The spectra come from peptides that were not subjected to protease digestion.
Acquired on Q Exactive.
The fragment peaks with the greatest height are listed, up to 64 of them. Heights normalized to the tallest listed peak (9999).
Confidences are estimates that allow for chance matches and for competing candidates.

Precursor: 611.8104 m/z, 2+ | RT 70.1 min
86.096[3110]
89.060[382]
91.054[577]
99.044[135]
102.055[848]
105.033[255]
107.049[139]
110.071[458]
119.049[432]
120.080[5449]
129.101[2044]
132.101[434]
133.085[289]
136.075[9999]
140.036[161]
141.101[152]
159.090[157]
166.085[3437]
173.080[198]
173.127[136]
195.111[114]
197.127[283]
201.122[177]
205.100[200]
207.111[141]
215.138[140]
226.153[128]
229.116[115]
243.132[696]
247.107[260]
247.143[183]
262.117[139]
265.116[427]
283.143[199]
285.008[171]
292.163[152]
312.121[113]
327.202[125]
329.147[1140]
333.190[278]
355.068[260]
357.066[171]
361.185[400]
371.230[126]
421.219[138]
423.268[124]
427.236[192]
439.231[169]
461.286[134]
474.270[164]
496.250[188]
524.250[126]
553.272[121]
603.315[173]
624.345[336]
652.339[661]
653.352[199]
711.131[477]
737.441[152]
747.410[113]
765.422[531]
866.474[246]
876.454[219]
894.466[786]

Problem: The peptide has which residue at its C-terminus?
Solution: That is phenylalanine (F).

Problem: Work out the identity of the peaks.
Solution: {"86.096": "imm L/I", "102.055": "imm E", "120.080": "imm F", "136.075": "imm Y", "166.085": "y_1", "215.138": "int LE-CO", "243.132": "int LE", "262.117": "int FGG", "292.163": "b_2", "327.202": "int GGVL", "329.147": "y_2", "361.185": "int FGGV", "421.219": "b_3-H2O", "439.231": "b_3", "496.250": "b_4", "553.272": "b_5", "624.345": "a_6", "652.339": "b_6", "747.410": "b_7-H2O", "765.422": "b_7", "866.474": "a_8", "876.454": "b_8-H2O", "894.466": "b_8"}

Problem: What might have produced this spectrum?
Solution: KYFGGVLEYF (0.99)

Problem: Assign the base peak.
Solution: m/z 136.075 is imm Y: the immonium ion of tyrosine.

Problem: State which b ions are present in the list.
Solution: b2, b3, b4, b5, b6, b7 and b8.

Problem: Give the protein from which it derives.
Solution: Rho-related BTB domain-containing protein 3 (RHOBTB3, O94955), residues 185 to 194.